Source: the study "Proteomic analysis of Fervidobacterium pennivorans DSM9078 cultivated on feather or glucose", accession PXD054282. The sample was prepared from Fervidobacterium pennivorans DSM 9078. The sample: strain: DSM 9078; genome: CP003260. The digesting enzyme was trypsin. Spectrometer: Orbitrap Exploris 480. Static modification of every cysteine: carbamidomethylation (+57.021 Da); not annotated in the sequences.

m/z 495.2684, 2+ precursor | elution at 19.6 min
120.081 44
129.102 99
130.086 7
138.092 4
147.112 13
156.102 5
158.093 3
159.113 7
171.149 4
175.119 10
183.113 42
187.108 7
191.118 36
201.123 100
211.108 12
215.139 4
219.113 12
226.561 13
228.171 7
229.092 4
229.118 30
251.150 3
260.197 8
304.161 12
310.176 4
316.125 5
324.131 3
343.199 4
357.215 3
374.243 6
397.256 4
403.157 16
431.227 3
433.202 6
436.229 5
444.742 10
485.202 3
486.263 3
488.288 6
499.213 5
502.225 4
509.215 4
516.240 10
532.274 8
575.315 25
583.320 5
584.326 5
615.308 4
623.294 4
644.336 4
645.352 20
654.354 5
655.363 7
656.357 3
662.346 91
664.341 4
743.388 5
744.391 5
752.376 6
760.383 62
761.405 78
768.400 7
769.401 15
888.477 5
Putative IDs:
  EVVSSNNIK (prob. 99%)
Modifications: none
Monoisotopic mass: 988.5189 Da
Error: +3.4 ppm
Explained intensity: 56%
Source protein: Triosephosphate isomerase (tpiA, H9UA75)
Position in protein: 41-49
Taxon: Fervidobacterium pennivorans
Residues the ladder does not order: E1-V2
Matched peaks:
- y1, 147.112
- y2, 260.197
- y3, 374.243
- y4, 488.288
- y5, 575.315
- y6, 662.346
- y7, 761.405
- b2, 229.118
- y1-H2O, 129.102
- y1-NH3, 130.086
- y3-NH3, 357.215
- y6-H2O, 644.336
- y7-NH3, 744.391
- b2-H2O, 211.108
- b3-H2O, 310.176
- a2, 201.123
- prec-H2O++, 486.263
- VS-CO internal, 159.113
- VS internal, 187.108
- NN internal, 229.092
- SNN internal, 316.125
- SSNN internal, 403.157
Likely co-fragmented peptide: VKDLVEER [z=2] - y1 175.119, b2 228.171, y2 304.161, b3 343.199, y3 433.202, y4 532.274, y5 645.352, y6 760.383, y7 888.477